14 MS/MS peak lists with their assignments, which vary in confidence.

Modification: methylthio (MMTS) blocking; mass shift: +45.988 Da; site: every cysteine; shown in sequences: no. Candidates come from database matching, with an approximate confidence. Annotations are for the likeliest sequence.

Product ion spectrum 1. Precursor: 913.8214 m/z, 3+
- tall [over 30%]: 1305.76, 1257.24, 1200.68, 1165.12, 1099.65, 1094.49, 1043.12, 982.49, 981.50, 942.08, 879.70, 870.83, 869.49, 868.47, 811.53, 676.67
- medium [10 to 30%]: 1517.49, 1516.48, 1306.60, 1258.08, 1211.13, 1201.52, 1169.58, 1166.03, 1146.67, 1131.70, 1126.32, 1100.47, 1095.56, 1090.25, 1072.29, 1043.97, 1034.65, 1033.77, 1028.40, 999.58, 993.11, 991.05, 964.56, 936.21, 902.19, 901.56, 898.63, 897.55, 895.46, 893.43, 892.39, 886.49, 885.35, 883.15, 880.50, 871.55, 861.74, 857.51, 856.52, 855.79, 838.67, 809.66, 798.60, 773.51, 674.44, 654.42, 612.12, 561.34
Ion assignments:
561.34 → y5
674.44 → y6 +L
811.53 → y7 +H
868.47 → y8 +G
981.50 → y9 +L
1094.49 → y10 +I
612.12 → y11 2+ +K
676.67 → y12 2+ +E
798.60 → y14 2+ +ED
942.08 → y17 2+ +ATD
999.58 → y18 2+ +D
1043.12 → y19 2+ +S
1099.65 → y20 2+ +L
1165.12 → y21 2+ +M
1200.68 → y22 2+ +A
1257.24 → y23 2+ +I
838.67 → y23 3+
1305.76 → y24 2+ +P
654.42 → b6
1028.40 → b10
1516.48 → b14
879.70 → b16 2+ +KI
936.21 → b17 2+ +L
855.79 → y15 2+ or b24 3+
964.56 → b18 2+ or y9-NH3
869.49 → y8 isotope
982.49 → y9 isotope
1095.56 → y10 isotope
1517.49 → b14 isotope
Potential peptides:
  KPIAMLSDATDEDEKILGHLLTTAR selected as M+1 - 99%
Formula: C118H200N32O40S
Protein: HIT domain-containing protein (BEMITA_LOCUS6430, A0A9P0F3I8)
Residues the ladder does not order: A9-T10, E12-D13, L21-R25

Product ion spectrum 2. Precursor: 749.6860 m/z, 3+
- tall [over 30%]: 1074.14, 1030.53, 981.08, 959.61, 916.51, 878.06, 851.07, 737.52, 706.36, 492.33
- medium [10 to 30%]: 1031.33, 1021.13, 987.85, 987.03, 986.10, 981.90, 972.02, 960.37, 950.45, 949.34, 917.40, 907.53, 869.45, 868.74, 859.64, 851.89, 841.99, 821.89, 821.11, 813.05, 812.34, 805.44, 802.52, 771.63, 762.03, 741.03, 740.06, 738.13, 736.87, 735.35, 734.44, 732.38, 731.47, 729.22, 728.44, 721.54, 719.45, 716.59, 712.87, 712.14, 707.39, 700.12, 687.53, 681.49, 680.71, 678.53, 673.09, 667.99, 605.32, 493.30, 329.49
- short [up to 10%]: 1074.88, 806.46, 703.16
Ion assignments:
492.33 → y4
605.32 → y5 +L
706.36 → y6 +T
805.44 → y7 +V
949.34 → y9 +GS
802.52 → y15 2+
851.07 → y16 2+ +P
916.51 → y17 2+ +M
981.08 → y18 2+ +E
1030.53 → y19 2+ +V
1074.14 → y20 2+ +S
721.54 → b14 2+
878.06 → b17 2+ +VTL
959.61 → b18 2+ +Y
493.30 → y4 isotope
707.39 → y6 isotope
806.46 → y7 isotope
Potential peptides:
  VSVEMPHEGDTDGSVTLYGPR selected as M+1 - 99%
Formula: C95H148N26O35S
Protein: K Homology domain-containing protein (BEMITA_LOCUS978, A0A9P0EW62)
Residues the ladder does not order: H7-D12, G13-S14, G19-R21

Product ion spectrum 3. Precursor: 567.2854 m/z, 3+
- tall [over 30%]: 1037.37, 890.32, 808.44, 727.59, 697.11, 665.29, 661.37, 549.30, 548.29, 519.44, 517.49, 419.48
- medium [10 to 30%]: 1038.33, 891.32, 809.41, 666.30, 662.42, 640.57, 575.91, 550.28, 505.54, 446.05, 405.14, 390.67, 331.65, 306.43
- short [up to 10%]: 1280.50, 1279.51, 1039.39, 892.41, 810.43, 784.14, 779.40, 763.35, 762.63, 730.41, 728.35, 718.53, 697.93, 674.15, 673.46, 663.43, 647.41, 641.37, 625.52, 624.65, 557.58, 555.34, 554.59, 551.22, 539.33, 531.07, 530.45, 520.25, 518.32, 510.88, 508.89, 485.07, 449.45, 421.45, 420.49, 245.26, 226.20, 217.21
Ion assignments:
548.29 → y4
661.37 → y5 +I
331.65 → y5 2+
808.44 → y6 +F
405.14 → y6 2+
517.49 → y8 2+ +PQ
625.52 → y10 2+ +TD
727.59 → y12 2+ +GF
784.14 → y13 2+ +L
245.26 → b2 +ML
665.29 → b6
890.32 → b8 +PQ
446.05 → b8 2+
1037.37 → b9 +F
519.44 → b9 2+
575.91 → b10 2+ +I
1279.51 → b11 +E
640.57 → b11 2+
697.11 → b12 2+ +L
762.63 → b13 2+ +M
217.21 → a2
549.30 → y4 isotope
662.42 → y5 isotope
666.30 → b6 isotope
809.41 → y6 isotope
891.32 → b8 isotope
1038.33 → b9 isotope
1280.50 → b11 isotope
Potential peptides:
  MLGFTDPQFIELMR selected as M+2 - 99%
Formula: C77H120N18O21S2
Protein: Citrate synthase (BEMITA_LOCUS7857, A0A7S5HG23)
Residues the ladder does not order: G3-F4, T5-D6, P7-Q8

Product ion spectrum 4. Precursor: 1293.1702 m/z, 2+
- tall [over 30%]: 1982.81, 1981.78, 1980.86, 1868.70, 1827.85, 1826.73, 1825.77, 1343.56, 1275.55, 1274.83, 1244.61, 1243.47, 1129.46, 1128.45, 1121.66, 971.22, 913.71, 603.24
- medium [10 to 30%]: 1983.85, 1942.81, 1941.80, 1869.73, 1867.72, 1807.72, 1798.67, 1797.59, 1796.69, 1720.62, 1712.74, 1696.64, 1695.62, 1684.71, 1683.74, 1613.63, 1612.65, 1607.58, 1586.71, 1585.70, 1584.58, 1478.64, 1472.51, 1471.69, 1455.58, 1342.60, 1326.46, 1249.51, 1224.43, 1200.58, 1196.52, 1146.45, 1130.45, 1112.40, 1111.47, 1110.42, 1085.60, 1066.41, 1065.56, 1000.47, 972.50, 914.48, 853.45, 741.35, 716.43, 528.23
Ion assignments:
603.24 → y6
716.43 → y7 +I
972.50 → y10 +ANA
1128.45 → y11 +R
1243.47 → y12 +D
1342.60 → y13 +V
1471.69 → y14 +E
1584.58 → y15 +L
1712.74 → y16 +Q
1825.77 → y17 +L
913.71 → y17 2+
1112.40 → b10
1455.58 → b13 +EVD
1796.69 → b16 +RAN
1867.72 → b17 +A
1980.86 → b18 +I
1111.47 → y11-NH3
853.45 → b8-H2O
1224.43 → b11-NH3
971.22 → y18 2+ or a9
1472.51 → y14 isotope
1585.70 → y15 isotope
1797.59 → b16 isotope
1826.73 → y17 isotope
1868.70 → b17 isotope
Potential peptides:
  LATEVEDLQLEVDRANAIANAAEK selected as M+2 - 45%
  LATEVEDLQ(deam)LEVDRANAIANAAEK selected as M+1 - 25%
  LATEVEDLQLEVDRAN(deam)AIANAAEK selected as M+1 - 20%
Protein: Myosin heavy chain, muscle (BEMITA_LOCUS1370, A0A9P0A0Z4)

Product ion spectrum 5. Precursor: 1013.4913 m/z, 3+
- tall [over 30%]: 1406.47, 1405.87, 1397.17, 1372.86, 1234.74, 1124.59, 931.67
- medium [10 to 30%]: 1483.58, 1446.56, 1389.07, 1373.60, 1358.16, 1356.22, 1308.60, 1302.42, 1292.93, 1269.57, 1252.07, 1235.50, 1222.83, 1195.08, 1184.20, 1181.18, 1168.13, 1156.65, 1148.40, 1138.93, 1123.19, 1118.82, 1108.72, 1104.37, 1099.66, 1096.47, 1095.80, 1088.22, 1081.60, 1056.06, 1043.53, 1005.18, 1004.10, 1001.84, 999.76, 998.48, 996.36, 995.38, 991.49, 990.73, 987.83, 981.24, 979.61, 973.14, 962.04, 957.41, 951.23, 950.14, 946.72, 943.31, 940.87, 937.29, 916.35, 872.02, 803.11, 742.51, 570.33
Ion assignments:
570.33 → y4
1405.87 → y25 2+
1234.74 → b23 2+
1372.86 → b25 2+ +FE
1156.65 → y10 or b21 2+
Potential peptides:
  NIPVLDPLYTAADTAYYNSNDGVFEFK selected as M+1 - 30%
  NIPVLDPLYTAADTAYYNSN(deam)DGVFEFK - 20%

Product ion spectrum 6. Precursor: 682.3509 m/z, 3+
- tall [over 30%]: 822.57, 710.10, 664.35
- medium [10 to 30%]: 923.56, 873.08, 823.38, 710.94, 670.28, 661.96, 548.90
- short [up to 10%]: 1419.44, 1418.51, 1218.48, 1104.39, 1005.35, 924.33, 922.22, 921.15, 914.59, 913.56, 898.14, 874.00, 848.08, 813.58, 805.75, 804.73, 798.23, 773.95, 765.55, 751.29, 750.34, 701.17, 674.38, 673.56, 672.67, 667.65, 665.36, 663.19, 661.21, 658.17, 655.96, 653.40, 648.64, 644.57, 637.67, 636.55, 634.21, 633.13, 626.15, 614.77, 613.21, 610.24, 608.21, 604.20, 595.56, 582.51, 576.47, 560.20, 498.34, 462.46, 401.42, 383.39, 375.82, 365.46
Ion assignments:
613.21 → y5
750.34 → y6 +H
661.21 → y11 2+
710.10 → y12 2+ +P
822.57 → y14 2+ +PQ
548.90 → y14 3+
873.08 → y15 2+ +T
923.56 → y16 2+ +T
648.64 → y17 3+ +P
626.15 → b6
608.21 → b6-H2O
Potential peptides:
  TPTTPQPPPTYLHDSHVR selected as M+1 - 99%
Formula: C91H138N26O28
Protein: Uncharacterized protein (BEMITA_LOCUS6367, A0A9P0F3G3)
Residues the ladder does not order: P5-Q6, P8-L12, D14-R18

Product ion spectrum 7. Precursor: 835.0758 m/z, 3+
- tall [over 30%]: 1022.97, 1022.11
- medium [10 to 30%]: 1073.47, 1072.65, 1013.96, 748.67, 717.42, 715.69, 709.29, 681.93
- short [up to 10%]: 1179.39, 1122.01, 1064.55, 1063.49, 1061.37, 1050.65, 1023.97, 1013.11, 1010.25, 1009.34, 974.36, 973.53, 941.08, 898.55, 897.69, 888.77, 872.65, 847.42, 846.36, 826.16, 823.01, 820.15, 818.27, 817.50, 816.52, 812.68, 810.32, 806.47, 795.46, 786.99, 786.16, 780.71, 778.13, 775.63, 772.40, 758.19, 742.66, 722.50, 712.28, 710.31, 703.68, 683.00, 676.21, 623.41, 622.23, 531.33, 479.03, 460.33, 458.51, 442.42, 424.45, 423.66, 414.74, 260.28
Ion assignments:
622.23 → y6
709.29 → y7 +S
1061.37 → y10 +SQH
973.53 → y19 2+
1022.11 → y20 2+ +P
681.93 → y20 3+
1072.65 → y21 2+ +T
715.69 → y21 3+
1122.01 → y22 2+ +V
748.67 → y22 3+
941.08 → b19 2+
1013.96 → y20-NH3 2+
710.31 → y7 isotope
Potential peptides:
  SGDVTPTTSRPASALSQHSSSSSVR selected as M+1 - 99%
Formula: C100H168N34O41
Protein: Uncharacterized protein (BEMITA_LOCUS4474, A0A9P0F118)
Residues the ladder does not order: S1-D3, T7-L15, S16-H18, S20-R25

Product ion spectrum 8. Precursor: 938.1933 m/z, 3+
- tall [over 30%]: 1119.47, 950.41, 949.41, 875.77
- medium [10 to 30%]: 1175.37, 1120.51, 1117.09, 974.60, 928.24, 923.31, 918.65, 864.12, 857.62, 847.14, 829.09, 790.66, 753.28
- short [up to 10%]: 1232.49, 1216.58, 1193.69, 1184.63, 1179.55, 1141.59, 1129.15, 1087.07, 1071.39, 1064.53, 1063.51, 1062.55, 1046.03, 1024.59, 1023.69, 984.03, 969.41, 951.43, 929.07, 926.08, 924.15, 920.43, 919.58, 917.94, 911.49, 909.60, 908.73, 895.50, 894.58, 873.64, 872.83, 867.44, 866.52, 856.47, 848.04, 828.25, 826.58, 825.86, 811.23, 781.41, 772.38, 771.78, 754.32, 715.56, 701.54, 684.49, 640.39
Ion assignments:
753.28 → y7
949.41 → y9 +PV
1062.55 → y10 +I
1119.47 → y11 +G
1064.53 → y20 2+
1129.15 → y21 2+ +E
684.49 → b6
781.41 → b7 +P
894.58 → b8 +I
790.66 → b14 2+
847.14 → b15 2+ +L
875.77 → b16 2+ +G
754.32 → y7 isotope
950.41 → y9 isotope
1063.51 → y10 isotope
1120.51 → y11 isotope
Potential peptides:
  IVTLKEPIKAEIEDLGIPVLSGDAYK selected as M+1 - 90%
Formula: C129H215N29O40
Protein: Hypoxia up-regulated protein 1 (BEMITA_LOCUS5271, A0A9P0A9G0)
Residues the ladder does not order: I1-K5, K9-D14, P18-V19, L20-K26

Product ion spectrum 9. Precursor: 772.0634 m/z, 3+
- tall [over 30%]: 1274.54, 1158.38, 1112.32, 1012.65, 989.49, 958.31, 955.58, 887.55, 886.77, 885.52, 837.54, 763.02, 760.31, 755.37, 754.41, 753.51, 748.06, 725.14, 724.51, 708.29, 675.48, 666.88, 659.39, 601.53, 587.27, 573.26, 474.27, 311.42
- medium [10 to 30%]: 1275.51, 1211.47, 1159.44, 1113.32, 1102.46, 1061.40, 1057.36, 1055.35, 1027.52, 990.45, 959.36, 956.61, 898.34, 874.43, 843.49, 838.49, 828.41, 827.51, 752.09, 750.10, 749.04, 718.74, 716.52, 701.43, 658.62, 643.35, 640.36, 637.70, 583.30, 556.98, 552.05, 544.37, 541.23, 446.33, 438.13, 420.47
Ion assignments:
544.37 → y5
659.39 → y6 +D
874.43 → y8 +SK
989.49 → y9 +D
1102.46 → y10 +L
552.05 → y10 2+
601.53 → y11 2+ +V
708.29 → y13 2+ +VD
837.54 → y15 2+ +EE
886.77 → y16 2+ +V
955.58 → y17 2+ +H
637.70 → y17 3+
1012.65 → y18 2+ +N
675.48 → y18 3+
724.51 → y19 3+ +F
748.06 → y20 3+ +A
541.23 → b5
640.36 → b6 +V
898.34 → b8 +EE
1112.32 → b10 +VD
556.98 → b10 2+
1211.47 → b11 +V
885.52 → b16 2+
1027.52 → b19 2+ +VAN
990.45 → y9 isotope
1113.32 → b10 isotope
Potential peptides:
  AAFNHVEEVDVLDSKDVANLK selected as M+1 - 99%
Formula: C101H161N27O35
Protein: glycogenin glucosyltransferase (BEMITA_LOCUS7744, A0A9P0G568)
Residues the ladder does not order: V9-D10, S14-K15, V17-N19, L20-K21

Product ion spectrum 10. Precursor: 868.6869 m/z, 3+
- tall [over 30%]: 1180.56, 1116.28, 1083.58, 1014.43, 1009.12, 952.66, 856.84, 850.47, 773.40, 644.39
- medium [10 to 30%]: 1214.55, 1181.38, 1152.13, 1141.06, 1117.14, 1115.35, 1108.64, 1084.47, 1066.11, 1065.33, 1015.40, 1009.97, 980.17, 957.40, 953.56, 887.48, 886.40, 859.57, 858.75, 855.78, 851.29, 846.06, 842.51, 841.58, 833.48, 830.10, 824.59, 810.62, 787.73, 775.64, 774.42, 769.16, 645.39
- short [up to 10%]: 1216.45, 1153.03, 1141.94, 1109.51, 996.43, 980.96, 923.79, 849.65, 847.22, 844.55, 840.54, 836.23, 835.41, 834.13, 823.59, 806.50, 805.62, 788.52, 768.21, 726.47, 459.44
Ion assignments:
644.39 → y5
773.40 → y6 +E
886.40 → y7 +L
957.40 → y8 +A
1014.43 → y9 +G
1115.35 → y10 +T
1216.45 → y11 +T
1009.12 → y18 2+
1083.58 → y19 2+ +C
1180.56 → y21 2+ +GH
830.10 → y22 3+ +Q
1065.33 → b9
823.59 → b15 2+
858.75 → b16 2+ +A
1141.06 → b21 2+
1214.55 → b22 2+ +F
996.43 → y9-H2O
980.17 → b18 2+ or y17 2+
1152.13 → y20 2+ or b10
645.39 → y5 isotope
774.42 → y6 isotope
887.48 → y7 isotope
1015.40 → y9 isotope
Potential peptides:
  NQGHCGSCWSFSTTGALEGQHFR selected as M+2 - 90%
  N(deam)QGHCGSCWSFSTTGALEGQHFR selected as M+1 - 5%
Formula: C108H156N34O34S4
Protein: Cathepsin L (BEMITA_LOCUS4250, A0A9P0A2I1)
Residues the ladder does not order: G3-H4, G6-W9, S10-S12, G19-H21

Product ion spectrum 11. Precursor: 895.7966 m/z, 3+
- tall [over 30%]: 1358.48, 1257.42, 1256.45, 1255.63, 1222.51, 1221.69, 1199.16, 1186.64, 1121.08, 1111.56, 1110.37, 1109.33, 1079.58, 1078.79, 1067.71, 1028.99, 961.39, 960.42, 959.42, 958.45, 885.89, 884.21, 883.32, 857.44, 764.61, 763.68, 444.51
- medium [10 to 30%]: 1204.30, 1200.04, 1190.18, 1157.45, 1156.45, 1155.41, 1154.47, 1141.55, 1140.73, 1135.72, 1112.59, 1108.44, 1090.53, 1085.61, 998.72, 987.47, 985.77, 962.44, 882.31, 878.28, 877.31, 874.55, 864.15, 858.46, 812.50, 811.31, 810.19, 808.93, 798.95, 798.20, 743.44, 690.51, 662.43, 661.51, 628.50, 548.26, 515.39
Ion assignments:
515.39 → y5
628.50 → y6 +L
743.44 → y7 +D
857.44 → y8 +N
958.45 → y9 +T
548.26 → b5
662.43 → b6 +N
874.55 → b8 +VL
987.47 → b9 +I
864.15 → b15 2+
1028.99 → b18 2+ +TND
1085.61 → b19 2+ +L
1121.08 → b20 2+ +A
1199.16 → b22 2+ +GV
1255.63 → b23 2+ +I
1140.73 → b21-H2O 2+
1190.18 → b22-H2O 2+
858.46 → y8 isotope
Potential peptides:
  LSHLPNVLINSYEDMTNDLAGVIR selected as M+1 - 99%
Formula: C117H190N32O38S
Protein: Sulfotransferase domain-containing protein (BEMITA_LOCUS8037, A0A9P0F4C7)
Residues the ladder does not order: L1-P5, V7-L8, N10-M15, G21-V22

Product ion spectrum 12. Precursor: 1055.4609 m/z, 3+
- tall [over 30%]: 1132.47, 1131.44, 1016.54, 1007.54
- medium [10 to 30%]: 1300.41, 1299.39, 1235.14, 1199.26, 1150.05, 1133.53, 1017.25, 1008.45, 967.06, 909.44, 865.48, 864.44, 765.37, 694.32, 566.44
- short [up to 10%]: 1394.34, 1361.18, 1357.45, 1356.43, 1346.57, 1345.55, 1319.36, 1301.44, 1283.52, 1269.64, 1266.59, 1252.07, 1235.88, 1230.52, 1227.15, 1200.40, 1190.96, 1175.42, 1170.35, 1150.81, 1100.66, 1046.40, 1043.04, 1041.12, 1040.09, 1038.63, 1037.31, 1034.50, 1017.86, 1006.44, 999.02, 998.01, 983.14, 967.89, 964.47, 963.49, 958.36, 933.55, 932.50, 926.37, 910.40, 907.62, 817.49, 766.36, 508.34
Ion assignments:
508.34 → y4
694.32 → y6 +SV
765.37 → y7 +A
864.44 → y8 +V
963.49 → y9 +V
1034.50 → y10 +A
1131.44 → y11 +P
566.44 → y11 2+
1230.52 → y12 +V
1345.55 → y13 +D
932.50 → y18 2+
926.37 → b9
1170.35 → b11 +ED
1299.39 → b12 +E
1356.43 → b13 +G
909.44 → b17 2+
967.06 → b18 2+ +D
1016.54 → b19 2+ +V
1100.66 → b21 2+ +PA
1150.05 → b22 2+ +V
1199.26 → b23 2+ +V
1235.14 → b24 2+ +A
1037.31 → b10-H2O
1007.54 → b19-H2O 2+
1190.96 → b23-NH3 2+ or b23-H2O 2+
766.36 → y7 isotope
865.48 → y8 isotope
1132.47 → y11 isotope
1300.41 → b12 isotope
1346.57 → y13 isotope
1357.45 → b13 isotope
Potential peptides:
  ACADIIGHVEDEGPCNTDVPAVVASVMSDR selected as M+2 - 90%
Formula: C128H208N36O47S5
Protein: Peptidase C1A papain C-terminal domain-containing protein (BEMITA_LOCUS11290, A0A9P0AIZ5)
Residues the ladder does not order: A1-V9, E10-D11, P14-T17, S25-V26, M27-R30

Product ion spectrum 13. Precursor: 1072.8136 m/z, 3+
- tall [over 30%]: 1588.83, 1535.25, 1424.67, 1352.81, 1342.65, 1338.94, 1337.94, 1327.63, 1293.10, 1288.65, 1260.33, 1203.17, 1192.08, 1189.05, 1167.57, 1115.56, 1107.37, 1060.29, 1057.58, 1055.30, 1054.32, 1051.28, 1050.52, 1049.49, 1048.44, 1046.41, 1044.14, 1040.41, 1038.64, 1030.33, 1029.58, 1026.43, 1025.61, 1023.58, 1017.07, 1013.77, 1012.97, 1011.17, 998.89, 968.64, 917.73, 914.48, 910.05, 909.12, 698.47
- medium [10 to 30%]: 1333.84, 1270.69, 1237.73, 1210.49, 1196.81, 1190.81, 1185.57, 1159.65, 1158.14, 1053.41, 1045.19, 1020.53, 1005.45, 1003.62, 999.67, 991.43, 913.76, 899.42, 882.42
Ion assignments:
698.47 → y5
882.42 → y7 +AI
913.76 → y15 2+
1050.52 → b10
917.73 → b17 2+
1038.64 → b19 2+ +EL
1167.57 → b21 2+ +EE
1203.17 → b22 2+ +A
1535.25 → b27 2+
Potential peptides:
  VEGNDIDSCAPIEDLSEELEEAIFQEFK selected as M+1 - 50%
  VEGN(deam)DIDSCAPIEDLSEELEEAIFQEFK - 10%

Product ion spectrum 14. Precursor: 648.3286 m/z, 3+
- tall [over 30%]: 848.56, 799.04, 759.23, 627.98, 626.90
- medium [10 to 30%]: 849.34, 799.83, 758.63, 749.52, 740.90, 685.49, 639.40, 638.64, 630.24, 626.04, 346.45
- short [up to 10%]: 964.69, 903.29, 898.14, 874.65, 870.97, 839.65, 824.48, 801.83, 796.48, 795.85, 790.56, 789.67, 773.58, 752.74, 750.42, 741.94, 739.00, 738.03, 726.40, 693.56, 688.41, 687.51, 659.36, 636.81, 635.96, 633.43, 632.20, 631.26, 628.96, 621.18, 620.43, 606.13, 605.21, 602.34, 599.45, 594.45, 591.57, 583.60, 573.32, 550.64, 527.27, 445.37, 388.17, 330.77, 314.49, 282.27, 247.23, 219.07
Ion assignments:
685.49 → y12 2+
749.52 → y13 2+ +Q
799.04 → y14 2+ +V
848.56 → y15 2+ +V
898.14 → y16 2+ +V
247.23 → b2 +M(ox)V
346.45 → b3 +V
445.37 → b4 +V
573.32 → b5 +Q
688.41 → b6 +D
Potential peptides:
  M(ox)VVVQDGPSQENEKPLR selected as M+1 - 99%
Formula: C81H136N24O29S
Residues the ladder does not order: G7-R17

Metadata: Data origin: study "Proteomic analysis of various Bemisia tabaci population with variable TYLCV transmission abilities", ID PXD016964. Origin (species): Bemisia tabaci. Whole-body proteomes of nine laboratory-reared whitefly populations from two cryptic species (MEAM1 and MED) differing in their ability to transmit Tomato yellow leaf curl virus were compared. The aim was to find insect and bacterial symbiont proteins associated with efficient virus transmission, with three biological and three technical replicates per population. Experimental condition: material: whole adult insects; medium: cotton seedlings. For digestion, trypsin was used. The experiment used LTQ Orbitrap Velos as its mass spectrometer. Fragments were measured at unit resolution, so match them within 0.5 m/z.